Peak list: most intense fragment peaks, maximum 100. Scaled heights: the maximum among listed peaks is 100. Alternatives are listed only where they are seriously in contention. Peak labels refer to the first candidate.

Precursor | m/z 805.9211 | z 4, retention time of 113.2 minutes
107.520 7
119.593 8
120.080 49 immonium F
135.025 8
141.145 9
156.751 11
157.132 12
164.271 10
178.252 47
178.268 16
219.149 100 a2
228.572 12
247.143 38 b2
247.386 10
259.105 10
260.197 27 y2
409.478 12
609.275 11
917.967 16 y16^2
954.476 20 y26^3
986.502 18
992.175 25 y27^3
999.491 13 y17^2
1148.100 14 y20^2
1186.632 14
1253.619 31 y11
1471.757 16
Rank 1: FVLSN[Deamidated]GHAVALLYSMLHLTGYDLSIEDLK
Match confidence: 90%
Formula: C148H230N34O44S; Calculated monoisotopic mass: 3219.6526 Da; Error: +0.8 ppm; Backbone bonds with an ion: 7 of 28; Neutral mass: 3219.655 Da

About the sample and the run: Recorded for this sample: organism: Saccharomyces cerevisiae. Digest: trypsin. MS2 fragmentation method: HCD.